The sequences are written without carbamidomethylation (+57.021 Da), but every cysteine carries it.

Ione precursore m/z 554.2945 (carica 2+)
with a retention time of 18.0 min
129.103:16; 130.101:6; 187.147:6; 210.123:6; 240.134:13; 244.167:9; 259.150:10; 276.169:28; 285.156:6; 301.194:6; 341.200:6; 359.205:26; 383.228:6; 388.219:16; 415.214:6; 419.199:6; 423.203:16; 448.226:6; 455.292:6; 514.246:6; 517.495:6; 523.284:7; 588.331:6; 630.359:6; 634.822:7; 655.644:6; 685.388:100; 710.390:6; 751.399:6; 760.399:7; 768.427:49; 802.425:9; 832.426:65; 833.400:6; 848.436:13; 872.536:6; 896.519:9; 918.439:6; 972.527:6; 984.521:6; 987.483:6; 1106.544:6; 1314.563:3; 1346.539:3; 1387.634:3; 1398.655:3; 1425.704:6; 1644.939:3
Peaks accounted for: 244.17 is y2; 388.22 is y4; 588.33 is y6; 685.39 is y7; 832.43 is y8; 276.17 is b2; 423.20 is b3; 129.10 is y1-H2O; 768.43 is y8-CH4SO; 896.52 is y9-CH4SO; 359.21 is b3-CH4SO
Potential peptides:
1. FKM[Oxidation]PSISGPK: low
2. FKM[Oxidation]PSLSGPK: low
Leucine and isoleucine cannot be told apart here.
Measured neutral mass: 1106.574 Da

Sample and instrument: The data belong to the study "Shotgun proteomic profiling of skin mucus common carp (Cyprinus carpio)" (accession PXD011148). The sample analysed here came from Cyprinus carpio. Conditions of this sample: material: skin mucus; treatment: Ichthyophthirius multifiliis exposure by cohabitation; time: 1 day post-exposure; group: exposed 1 day. The proteins were cleaved with trypsin. The instrument was TripleTOF 5600.